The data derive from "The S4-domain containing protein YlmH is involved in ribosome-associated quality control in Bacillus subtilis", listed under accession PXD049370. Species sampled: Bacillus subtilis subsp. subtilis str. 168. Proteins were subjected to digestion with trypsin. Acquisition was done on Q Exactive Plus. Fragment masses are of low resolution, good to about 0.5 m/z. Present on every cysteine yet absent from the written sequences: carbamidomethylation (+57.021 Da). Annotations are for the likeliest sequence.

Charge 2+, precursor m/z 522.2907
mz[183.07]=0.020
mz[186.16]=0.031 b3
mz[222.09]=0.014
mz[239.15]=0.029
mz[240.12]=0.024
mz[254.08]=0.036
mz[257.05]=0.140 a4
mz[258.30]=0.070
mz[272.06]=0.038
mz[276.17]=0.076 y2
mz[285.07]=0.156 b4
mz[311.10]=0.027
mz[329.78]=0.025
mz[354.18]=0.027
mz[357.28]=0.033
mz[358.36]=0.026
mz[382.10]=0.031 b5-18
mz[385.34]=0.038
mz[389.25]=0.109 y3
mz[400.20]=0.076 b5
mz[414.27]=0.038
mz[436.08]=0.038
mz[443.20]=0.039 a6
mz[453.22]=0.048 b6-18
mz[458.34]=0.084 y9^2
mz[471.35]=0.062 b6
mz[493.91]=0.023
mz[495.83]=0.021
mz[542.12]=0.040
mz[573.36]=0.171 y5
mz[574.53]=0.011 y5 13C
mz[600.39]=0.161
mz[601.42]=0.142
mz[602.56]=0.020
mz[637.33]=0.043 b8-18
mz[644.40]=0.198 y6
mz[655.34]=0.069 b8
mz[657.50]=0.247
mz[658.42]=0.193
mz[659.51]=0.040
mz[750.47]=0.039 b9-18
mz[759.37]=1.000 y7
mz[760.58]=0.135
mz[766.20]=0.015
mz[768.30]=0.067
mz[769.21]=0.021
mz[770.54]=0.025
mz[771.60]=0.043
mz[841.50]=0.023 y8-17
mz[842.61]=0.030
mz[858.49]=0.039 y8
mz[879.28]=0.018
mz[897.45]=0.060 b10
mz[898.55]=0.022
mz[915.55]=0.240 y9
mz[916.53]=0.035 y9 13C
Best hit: GAGVDAALLEK 0.99
Chemical formula: C45H78N12O16
Explained intensity: 61%
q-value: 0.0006
Protein: 23S rRNA (guanosine(2553)-2'-O)-methyltransferase RlmP (rlmP, P94538)
Residues: 207-217
Taxon: Bacillus subtilis
Measured neutral mass: 1042.567 Da
Peptide ends: one end was not made by the enzyme